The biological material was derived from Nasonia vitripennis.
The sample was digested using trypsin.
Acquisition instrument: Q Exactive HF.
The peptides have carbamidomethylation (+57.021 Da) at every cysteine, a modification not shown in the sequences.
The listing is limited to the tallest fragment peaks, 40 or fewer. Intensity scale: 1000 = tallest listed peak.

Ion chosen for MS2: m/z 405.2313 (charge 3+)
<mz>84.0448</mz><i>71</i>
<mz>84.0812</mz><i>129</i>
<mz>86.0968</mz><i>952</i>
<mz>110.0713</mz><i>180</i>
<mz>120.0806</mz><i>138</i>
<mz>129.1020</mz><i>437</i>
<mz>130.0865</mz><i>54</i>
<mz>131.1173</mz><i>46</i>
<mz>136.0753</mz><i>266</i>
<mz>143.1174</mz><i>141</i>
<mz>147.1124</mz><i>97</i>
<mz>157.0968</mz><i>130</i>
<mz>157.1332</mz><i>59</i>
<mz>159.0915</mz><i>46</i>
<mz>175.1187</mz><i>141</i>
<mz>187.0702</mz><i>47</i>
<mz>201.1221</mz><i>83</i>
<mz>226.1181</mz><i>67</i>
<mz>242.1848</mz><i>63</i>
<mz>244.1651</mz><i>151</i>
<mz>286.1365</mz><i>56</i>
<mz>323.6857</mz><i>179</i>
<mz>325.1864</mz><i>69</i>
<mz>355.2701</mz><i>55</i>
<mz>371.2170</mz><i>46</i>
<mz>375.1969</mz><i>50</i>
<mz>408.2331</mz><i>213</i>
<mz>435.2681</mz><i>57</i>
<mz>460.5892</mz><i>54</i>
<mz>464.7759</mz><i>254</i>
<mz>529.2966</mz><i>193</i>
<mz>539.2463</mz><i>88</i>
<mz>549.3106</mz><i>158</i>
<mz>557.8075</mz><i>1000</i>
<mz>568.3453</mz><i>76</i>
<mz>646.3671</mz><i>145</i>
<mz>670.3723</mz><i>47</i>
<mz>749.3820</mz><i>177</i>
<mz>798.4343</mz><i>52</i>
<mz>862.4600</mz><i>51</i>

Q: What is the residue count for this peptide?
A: Residues: 11.

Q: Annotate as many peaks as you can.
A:
557.8075: y10++
86.0968: immonium L/I
129.1020: a2
464.7759: y8++
408.2331: y7++
529.2966: y9++
175.1187: y1
157.0968: b2
84.0448: immonium E-H2O
286.1365: b3
798.4343: y7-NH3
670.3723: y5-NH3
187.0702: GE internal
371.2170: y3-NH3
159.0915: immonium W

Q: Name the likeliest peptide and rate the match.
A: VGELGAWIGRR
Confidence in the match: 99%

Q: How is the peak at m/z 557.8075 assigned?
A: The m/z 557.8075 peak is y10++, meaning the last 10 residues (GELGAWIGRR), charge 2+.

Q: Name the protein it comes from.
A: Mitochondrial hydrogen-transporting ATP synthase coupling factor F (LOC100114299, B5U218), residues 36 to 46; number of other genes with the same peptide: 1.